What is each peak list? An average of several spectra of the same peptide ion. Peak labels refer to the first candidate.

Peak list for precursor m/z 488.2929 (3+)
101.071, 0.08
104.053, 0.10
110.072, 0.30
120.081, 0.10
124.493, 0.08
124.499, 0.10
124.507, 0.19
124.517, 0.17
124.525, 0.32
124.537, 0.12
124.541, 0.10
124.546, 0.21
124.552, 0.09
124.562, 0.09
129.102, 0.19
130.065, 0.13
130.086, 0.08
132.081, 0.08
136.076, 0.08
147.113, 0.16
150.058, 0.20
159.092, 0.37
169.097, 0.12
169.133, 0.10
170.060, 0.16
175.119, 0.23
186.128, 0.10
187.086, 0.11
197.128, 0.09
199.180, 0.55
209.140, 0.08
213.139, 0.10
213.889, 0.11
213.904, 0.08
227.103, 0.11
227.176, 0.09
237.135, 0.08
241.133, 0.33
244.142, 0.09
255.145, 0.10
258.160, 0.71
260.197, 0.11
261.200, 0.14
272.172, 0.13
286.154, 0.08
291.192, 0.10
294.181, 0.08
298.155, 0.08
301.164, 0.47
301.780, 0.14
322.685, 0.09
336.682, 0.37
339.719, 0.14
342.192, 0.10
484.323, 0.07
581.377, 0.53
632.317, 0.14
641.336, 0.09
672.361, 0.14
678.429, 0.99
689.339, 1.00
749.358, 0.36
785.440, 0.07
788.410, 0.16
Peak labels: 110.072 (immonium H), 175.119 (y1+), 209.140 (a2+), 237.135 (b2+), 244.142 (b4++), 255.145 (y2-NH3+), 272.172 (y2+), 291.192 (y5++), 294.181 (internal PPV), 301.164 (b5++), 336.682 (b6++), 339.719 (y6++), 484.323 (y4+), 581.377 (y5+), 672.361 (b6+), 678.429 (y6+), 785.440 (b7+)
Suggested sequence: HVLHNALPPVIPR
Confidence: high, 99%
Modified residues: none
Intensity explained: 32%
Cleavages seen: 9 of 12
Source protein: Putrescine export system permease protein SapB (sapB, P0AGH3)
Taxon: Escherichia coli

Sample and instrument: Species: Escherichia coli. The spectra were recorded with HCD fragmentation.